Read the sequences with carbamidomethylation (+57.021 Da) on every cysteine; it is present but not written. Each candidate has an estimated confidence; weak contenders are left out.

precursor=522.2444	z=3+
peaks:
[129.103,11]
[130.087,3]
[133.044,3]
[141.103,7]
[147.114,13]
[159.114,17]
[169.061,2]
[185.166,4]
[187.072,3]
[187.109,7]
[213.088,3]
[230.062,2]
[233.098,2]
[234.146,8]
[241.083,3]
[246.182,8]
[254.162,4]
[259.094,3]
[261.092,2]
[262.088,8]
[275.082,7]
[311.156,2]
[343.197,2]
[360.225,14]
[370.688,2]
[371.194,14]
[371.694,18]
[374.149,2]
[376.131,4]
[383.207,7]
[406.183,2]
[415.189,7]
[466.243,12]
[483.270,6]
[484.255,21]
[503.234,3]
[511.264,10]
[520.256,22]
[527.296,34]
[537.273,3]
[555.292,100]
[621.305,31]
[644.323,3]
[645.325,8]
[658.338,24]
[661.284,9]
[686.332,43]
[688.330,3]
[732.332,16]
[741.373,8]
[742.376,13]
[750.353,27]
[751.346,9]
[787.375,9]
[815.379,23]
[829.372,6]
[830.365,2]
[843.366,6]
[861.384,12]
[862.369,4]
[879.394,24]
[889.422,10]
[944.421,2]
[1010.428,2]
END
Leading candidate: RPETAMEETCNVK
Match confidence: secure
Other possibilities: none close
Modifications: only the fixed ones | Molecular formula: C62H105N19O24S2 | Calculated mass: 1563.7021 Da | Cleavages seen: 11 of 12 | Protein: 26S proteasome regulatory subunit 8 homolog A (RPT6A, Q9C5U3) | Position in protein: 10-22 | Taxon: Arabidopsis thaliana | Measured neutral mass: 1563.711 Da
Assigned peaks:
ion	m/z
y1 +K	147.114
y2 +V	246.182
y3 +N	360.225
y4 +C	520.256
y5 +T	621.305
y5^2	311.156
y6 +E	750.353
y7 +E	879.394
y8 +M	1010.428
b2 +RP	254.162
b3 +E	383.207
b4 +T	484.255
b5 +A	555.292
b6 +M	686.332
b7 +E	815.379
b8 +E	944.421
y1-H2O	129.103
y1-NH3	130.087
y3-NH3	343.197
y4-NH3	503.234
y6-H2O	732.332
y7-H2O	861.384
y7-NH3	862.369
b4-H2O	466.243
b5-H2O	537.273
a5	527.296
a6	658.338
ME-CO internal	233.098
EE-H2O internal	241.083
EE internal	259.094
ME internal	261.092
TC internal	262.088
CN internal	275.082
CNV internal	374.149
TCN internal	376.131
imm. C(cam)	133.044

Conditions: Taxon: Arabidopsis thaliana. The peptides come from proteins digested with trypsin. Run on Q Exactive.